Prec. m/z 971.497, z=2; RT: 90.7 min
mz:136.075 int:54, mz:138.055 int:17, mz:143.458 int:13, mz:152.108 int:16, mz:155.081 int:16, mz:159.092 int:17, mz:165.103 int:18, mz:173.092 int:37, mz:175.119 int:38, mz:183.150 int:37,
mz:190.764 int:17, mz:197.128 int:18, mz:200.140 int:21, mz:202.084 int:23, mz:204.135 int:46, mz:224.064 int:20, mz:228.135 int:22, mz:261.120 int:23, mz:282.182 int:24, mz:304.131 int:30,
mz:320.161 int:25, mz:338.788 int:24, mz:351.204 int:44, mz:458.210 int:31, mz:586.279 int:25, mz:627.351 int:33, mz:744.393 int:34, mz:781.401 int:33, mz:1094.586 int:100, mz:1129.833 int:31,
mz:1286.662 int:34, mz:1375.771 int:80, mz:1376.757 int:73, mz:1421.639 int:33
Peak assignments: 204.135 = y2 | 351.204 = y3 | 627.351 = y5 | 1094.586 = y9 | 1375.771 = y12 | 173.092 = b2 | 320.161 = b3 | 155.081 = b2-H2O | 282.182 = int. PLA | 458.210 = int. C[Carbamidomethyl]SPL | 744.393 = int. PIEQYL | 136.075 = imm Y
Matches:
1. TAFC[Carbamidomethyl]SPLAPIEQYLFGK, 0.90
Modified residues: carbamidomethylation on C4 | Theoretical neutral mass: 1940.9706 Da | Cleavages seen: 7 of 16 | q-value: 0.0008 | Observed mass: 1940.979 Da | Order not shown by the fragments: T1-A2, C4-S5, P6-A8, P9-Q12, Y13-L14, G16-K17

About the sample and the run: The proteins underwent trypsin digestion. The fragments were produced by HCD.